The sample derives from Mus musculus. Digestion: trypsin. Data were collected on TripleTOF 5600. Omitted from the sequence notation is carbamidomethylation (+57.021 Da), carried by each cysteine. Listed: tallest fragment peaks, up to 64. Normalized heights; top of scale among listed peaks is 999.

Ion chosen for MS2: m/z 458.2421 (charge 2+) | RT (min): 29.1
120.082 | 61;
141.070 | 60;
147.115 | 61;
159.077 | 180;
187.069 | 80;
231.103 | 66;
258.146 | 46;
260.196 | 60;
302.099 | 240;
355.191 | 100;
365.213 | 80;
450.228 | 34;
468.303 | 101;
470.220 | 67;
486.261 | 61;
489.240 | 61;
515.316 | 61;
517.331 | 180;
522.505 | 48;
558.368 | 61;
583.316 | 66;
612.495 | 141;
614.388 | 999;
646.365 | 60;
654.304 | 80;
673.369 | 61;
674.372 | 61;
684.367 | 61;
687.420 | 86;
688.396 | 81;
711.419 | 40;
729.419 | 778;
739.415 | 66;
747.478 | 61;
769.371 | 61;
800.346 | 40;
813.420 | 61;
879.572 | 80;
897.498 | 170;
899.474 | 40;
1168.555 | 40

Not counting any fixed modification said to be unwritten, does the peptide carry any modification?
No modification to report.

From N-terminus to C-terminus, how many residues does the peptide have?
The peptide is 9 residues long.

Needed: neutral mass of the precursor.
Take the m/z, subtract 1.00728, multiply what remains by 2, and you get 914.470 Da.

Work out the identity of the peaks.
614.388 is y6 | 729.419 is y7 | 302.099 is b3 | 159.077 is a2 | 517.331 is y5 | 187.069 is b2 | 365.213 is y7^2 | 147.115 is y1 | 769.371 is b8 | 260.196 is y2 | 258.146 is internal GSL

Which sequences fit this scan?
GEDPGSLIK
Confidence: 98%

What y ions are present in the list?
y1, y2, y5, y6 and y7.

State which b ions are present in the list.
b2, b3 and b8.

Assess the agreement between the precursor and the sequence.
A theoretical m/z of 458.2427 puts the error at -1.4 ppm.

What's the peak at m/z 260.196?
Peak at m/z 260.196, assigned y2: the last 2 residues (IK), charge 1+.